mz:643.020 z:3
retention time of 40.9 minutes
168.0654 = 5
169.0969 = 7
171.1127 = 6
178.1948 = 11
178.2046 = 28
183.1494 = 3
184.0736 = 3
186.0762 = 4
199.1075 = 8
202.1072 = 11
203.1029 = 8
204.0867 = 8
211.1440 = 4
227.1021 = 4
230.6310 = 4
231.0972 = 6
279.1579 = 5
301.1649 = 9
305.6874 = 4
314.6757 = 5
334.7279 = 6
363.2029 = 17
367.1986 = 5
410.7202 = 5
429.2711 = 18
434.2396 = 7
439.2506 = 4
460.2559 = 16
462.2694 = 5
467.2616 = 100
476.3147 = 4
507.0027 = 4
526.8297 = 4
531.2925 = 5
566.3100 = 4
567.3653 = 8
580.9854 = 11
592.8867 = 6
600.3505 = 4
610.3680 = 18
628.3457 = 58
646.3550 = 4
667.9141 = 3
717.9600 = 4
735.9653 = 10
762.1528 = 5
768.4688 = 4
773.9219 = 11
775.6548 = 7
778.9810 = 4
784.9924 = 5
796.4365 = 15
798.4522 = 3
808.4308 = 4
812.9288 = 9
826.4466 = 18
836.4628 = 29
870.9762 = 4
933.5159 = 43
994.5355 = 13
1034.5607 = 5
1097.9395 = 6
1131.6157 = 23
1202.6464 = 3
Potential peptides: {"PAPPPPAPAPTPPEPQPRI": 0.99}
Intensity explained: 60%
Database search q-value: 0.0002
Protein match: HMA domain-containing protein (LOC112277339, A0A2K1IEU8)
Observed mass: 1926.038 Da
Order taken from the database: P1-A2, P6-A7, P13-E14, P15-I19
Fragment annotation: 169.0969 -> b2, 171.1127 -> int(PT-28), 199.1075 -> int(PT), 227.1021 -> int(PE), 305.6874 -> y5^2, 363.2029 -> b4, 367.1986 -> int(PAPT), 434.2396 -> int(PPAPA), 460.2559 -> b5, 467.2616 -> y8^2, 531.2925 -> int(PPPAPA), 566.3100 -> y10^2, 600.3505 -> a7, 610.3680 -> y5, 628.3457 -> b7, 773.9219 -> y15-18^2, 796.4365 -> b9, 836.4628 -> y7, 870.9762 -> y17-18^2, 933.5159 -> y8, 994.5355 -> b11, 1034.5607 -> y9, 1131.6157 -> y10, 1202.6464 -> y11

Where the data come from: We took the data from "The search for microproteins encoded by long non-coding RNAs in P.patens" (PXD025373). Organism: Physcomitrium patens. Conditions of this sample: material: gametophore; extract: endogenous peptides. The peptides were measured without protease digestion. Spectra were recorded on Q Exactive HF using HCD fragmentation.